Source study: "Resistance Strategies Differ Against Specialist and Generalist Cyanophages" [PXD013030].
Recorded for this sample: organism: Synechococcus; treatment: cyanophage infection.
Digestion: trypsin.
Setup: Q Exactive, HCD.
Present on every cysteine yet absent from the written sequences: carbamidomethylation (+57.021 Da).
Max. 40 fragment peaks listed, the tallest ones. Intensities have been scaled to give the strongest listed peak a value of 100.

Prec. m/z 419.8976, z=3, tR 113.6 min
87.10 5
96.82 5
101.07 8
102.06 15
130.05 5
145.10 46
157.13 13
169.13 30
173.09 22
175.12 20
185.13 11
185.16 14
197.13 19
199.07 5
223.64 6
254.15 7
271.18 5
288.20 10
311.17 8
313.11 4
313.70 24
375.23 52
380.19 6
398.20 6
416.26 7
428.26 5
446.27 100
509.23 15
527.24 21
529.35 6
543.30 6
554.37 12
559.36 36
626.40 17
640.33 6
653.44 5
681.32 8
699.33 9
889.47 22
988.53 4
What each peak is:
175.12,y(1)
288.20,y(2)
375.23,y(3)
446.27,y(4)
223.64,y(4)(2+)
559.36,y(5)
889.47,y(9)
988.53,y(10)
543.30,y(11)(2+)
173.09,b(2)
699.33,b(8)
271.18,y(2)-NH3
428.26,y(4)-H2O
681.32,b(8)-H2O
145.10,a(2)
157.13,internal-LA-CO
169.13,internal-PV-CO
185.13,internal-LA
197.13,internal-PV
254.15,internal-PVG
311.17,internal-PVGG
398.20,internal-PVGGS
527.24,internal-PVGGSE
102.06,E immonium
Ranking:
  TAPVGGSELASLR	99%
Mods: none
Theoretical neutral mass: 1256.6725 Da
Precursor mass error: -1.2 ppm
Share of listed intensity explained: 77%
Bonds covered: 8 of 12
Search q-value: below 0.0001
Neutral mass: 1256.671 Da